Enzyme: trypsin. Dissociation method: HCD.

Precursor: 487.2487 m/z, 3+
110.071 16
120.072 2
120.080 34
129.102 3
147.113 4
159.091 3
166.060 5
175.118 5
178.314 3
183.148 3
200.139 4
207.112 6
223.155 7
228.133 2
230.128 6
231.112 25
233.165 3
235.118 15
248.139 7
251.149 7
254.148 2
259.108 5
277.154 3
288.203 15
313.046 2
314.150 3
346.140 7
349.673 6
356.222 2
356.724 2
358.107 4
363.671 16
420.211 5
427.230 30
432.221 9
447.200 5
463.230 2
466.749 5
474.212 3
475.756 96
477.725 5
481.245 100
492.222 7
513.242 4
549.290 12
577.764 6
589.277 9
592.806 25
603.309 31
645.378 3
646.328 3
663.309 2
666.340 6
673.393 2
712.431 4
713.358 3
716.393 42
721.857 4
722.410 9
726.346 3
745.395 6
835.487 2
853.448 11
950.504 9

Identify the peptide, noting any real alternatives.
QFSFPHLDAEIR - 0.99

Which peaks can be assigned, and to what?
y1 = 175.118, y2 = 288.203, y5 = 603.309, y6 = 716.393, y7 = 853.448, y7^2 = 427.230, y8 = 950.504, y8^2 = 475.756, y9^2 = 549.290, y10^2 = 592.806, y11^2 = 666.340, y8-H2O^2 = 466.749, b2-NH3 = 259.108, b3-NH3 = 346.140, b4-H2O = 492.222, b5-H2O = 589.277, b6-H2O^2 = 363.671, b7-H2O^2 = 420.211, b8-H2O^2 = 477.725, b9-H2O^2 = 513.242, b10-H2O^2 = 577.764, a2 = 248.139, p-H2O^3 = 481.245, internal HL-CO = 223.155, internal PH = 235.118, internal HL = 251.149, internal PHLD = 463.230, internal PHLDAE = 663.309, immonium H = 110.071, immonium F = 120.080

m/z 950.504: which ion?
The signal at m/z 950.504 corresponds to y8, namely the last 8 residues (PHLDAEIR), charge 1+.

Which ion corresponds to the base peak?
m/z 481.245, ion p-H2O^3, the whole peptide after loss of water.